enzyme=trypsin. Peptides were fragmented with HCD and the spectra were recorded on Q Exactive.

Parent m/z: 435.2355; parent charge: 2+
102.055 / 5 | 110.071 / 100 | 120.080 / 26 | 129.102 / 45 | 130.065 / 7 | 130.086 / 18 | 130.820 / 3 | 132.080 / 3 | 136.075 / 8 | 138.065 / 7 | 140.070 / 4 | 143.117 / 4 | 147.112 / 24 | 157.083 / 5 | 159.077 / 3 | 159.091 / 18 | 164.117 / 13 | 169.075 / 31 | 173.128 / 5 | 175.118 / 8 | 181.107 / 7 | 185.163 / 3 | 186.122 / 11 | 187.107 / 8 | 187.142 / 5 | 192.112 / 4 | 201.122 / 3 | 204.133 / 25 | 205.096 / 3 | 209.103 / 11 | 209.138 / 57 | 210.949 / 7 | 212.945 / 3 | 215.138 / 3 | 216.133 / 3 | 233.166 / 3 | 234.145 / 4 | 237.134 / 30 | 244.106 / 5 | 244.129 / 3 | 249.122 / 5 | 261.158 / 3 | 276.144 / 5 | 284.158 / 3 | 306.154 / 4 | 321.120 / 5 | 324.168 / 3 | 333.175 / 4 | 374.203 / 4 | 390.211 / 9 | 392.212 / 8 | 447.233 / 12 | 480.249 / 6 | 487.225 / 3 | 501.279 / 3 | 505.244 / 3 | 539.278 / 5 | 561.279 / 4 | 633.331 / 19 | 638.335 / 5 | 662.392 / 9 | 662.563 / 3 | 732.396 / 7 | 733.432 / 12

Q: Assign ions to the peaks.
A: y1 +K = 147.112 | y2 +G = 204.133 | y3 +W = 390.211 | y4 +G = 447.233 | y6 +SV = 633.331 | y7 +V = 732.396 | b2 +HV = 237.134 | b3 +S = 324.168 | b5 +VG = 480.249 | y1-H2O = 129.102 | y1-NH3 = 130.086 | y2-H2O = 186.122 | y2-NH3 = 187.107 | b3-H2O = 306.154 | a2 = 209.138 | internal-GW = 244.106 | internal-SVG = 244.129 | immonium H = 110.071 | immonium W = 159.091

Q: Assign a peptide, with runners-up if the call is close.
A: HVSVGWGK
Confidence: 99%
Also possible: n/a

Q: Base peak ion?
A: The peak at m/z 110.071 is assigned to immonium H, which represents the immonium ion of histidine.